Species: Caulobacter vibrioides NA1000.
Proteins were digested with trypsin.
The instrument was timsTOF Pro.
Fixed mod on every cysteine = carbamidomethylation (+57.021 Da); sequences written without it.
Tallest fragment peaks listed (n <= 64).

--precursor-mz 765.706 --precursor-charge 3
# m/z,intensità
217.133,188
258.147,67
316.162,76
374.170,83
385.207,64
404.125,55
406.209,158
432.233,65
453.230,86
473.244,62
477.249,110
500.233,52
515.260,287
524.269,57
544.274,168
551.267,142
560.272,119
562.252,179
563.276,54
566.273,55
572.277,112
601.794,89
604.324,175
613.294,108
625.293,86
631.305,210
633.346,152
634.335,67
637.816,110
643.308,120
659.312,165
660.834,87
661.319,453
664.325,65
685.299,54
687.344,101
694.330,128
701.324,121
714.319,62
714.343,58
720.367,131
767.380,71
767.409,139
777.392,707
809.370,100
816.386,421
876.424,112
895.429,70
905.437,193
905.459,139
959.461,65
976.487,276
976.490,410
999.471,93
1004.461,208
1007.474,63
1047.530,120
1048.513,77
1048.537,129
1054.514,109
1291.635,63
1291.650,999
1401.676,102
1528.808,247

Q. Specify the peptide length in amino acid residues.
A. The peptide has 23 residues.

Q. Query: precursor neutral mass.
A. 2294.096 Da; that is (m/z − 1.00728) times 3.

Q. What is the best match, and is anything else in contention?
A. TSPEFVASGQPFAAQGSGVAMQK - 99%

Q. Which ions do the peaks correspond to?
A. {"a3+": 258.147, "internal PEF": 374.170, "y3+": 406.209, "y9++": 453.230, "y4+": 477.249, "y11-H2O++": 515.260, "y11++": 524.269, "internal PEFVA": 544.274, "b5+": 562.252, "y6+": 633.346, "y13-NH3++": 637.816, "b6-H2O+": 643.308, "b6+": 661.319, "b7-H2O+": 714.343, "y7+": 720.367, "y8+": 777.392, "b9+": 876.424, "y9+": 905.459, "y10-NH3+": 959.461, "y10+": 976.487, "b10+": 1004.461, "y11+": 1047.530, "y11+ isotope": 1048.537, "y13+": 1291.650, "y14-H2O+": 1401.676}

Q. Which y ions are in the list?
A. y3, y4, y6, y7, y8, y9, y10, y11 and y13.

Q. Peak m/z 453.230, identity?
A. The peak at m/z 453.230 is assigned to y9++, which represents the last 9 residues (QGSGVAMQK), charge 2+.

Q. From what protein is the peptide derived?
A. Cystine-binding protein (CCNA_01508, A0A0H3C890), residues 204 to 226.

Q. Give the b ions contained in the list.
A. b5, b6, b9 and b10.